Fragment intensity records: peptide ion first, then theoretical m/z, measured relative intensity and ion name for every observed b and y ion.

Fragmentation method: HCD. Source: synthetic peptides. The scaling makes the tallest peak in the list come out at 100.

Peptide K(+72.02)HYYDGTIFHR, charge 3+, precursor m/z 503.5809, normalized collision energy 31
156.593	2	y2(2+)
175.119	79	y1
230.127	26	y3(2+)
286.669	13	y4(2+)
312.178	38	y2
332.658	1	b4(2+)
337.193	12	y5(2+)
338.182	51	b2
365.703	1	y6(2+)
390.172	11	b5(2+)
418.682	4	b6(2+)
459.246	100	y3
469.206	11	b7(2+)
501.246	13	b3
572.330	33	y4
586.280	4	y9(2+)
654.810	2	y10(2+)
664.309	13	b4
730.399	8	y6
779.336	13	b5
836.357	13	b6
845.426	4	y7
937.405	15	b7
1008.490	3	y8
1050.489	2	b8
1171.553	2	y9

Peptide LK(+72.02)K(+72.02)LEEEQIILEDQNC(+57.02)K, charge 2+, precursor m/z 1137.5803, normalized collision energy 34
314.207	77	b2
514.324	100	b3
880.922	14	y14(2+)

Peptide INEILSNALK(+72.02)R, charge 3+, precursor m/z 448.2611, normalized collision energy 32
175.119	39	y1
228.134	20	b2
244.663	11	y3(2+)
280.182	8	y4(2+)
337.203	1	y5(2+)
357.177	68	b3
375.235	100	y2
437.261	1	y7(2+)
470.261	38	b4
488.319	89	y3
493.803	2	y8(2+)
559.356	58	y4
583.345	17	b5
615.346	2	y10(2+)
670.377	4	b6
673.399	26	y5
760.431	21	y6
784.420	4	b7
855.457	5	b8
873.515	8	y7
968.541	1	b9
986.599	6	y8

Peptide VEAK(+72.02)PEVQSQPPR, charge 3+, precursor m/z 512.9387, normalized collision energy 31
175.119	34	y1
185.116	9	y3(2+)
229.118	42	b2
250.639	2	b4(2+)
292.661	1	y5(2+)
299.166	4	b5(2+)
300.155	7	b3
356.690	3	y6(2+)
363.687	18	b6(2+)
369.224	100	y3
406.225	2	y7(2+)
413.221	10	b7(2+)
497.283	20	y4
500.271	49	b4
519.272	13	y9(2+)
520.767	1	b9(2+)
584.315	88	y5
597.324	11	b5
619.330	1	y10(2+)
712.374	54	y6
726.367	35	b6
811.442	26	y7
825.435	8	b7
940.485	1	y8
953.494	1	b8
1037.537	9	y9
1168.584	1	b10

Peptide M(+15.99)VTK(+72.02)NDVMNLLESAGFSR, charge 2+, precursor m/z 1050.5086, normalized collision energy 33
175.119	100	y1
247.111	35	b2
262.151	20	y2
466.241	21	y4
624.310	40	y6
753.353	28	y7
866.437	30	y8
979.521	25	y9
1093.564	40	y10
1121.497	13	b9
1224.604	58	y11
1323.673	40	y12
1438.699	39	y13
1552.742	61	y14